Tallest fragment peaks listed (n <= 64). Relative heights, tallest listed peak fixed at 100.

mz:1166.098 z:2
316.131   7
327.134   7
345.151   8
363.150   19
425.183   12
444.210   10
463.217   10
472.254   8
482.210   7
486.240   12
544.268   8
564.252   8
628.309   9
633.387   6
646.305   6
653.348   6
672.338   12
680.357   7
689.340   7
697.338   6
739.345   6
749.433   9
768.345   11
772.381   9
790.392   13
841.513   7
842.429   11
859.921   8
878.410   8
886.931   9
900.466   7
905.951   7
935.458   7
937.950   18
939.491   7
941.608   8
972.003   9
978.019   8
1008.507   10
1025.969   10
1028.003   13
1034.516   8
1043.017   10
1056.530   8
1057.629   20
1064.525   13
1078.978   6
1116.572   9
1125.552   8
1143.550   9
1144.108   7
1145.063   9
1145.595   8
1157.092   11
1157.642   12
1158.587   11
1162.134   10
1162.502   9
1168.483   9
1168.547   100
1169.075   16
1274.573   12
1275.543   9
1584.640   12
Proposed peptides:
- SSSTVQVTDTMHPTQLSGLLTK (0.60)
Peak annotations:
ion	m/z
b4	363.150
b5-H2O	444.210
b7	689.340
b8-H2O	772.381
b8	790.392
y8-H2O	841.513
y10	1057.629
precursor-H2O^2	1157.092
b12	1274.573

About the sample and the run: The sample material stems from Adineta vaga. Sample conditions: material: whole animal soluble protein extract. Protease for the digest: trypsin. MS instrument: timsTOF Pro.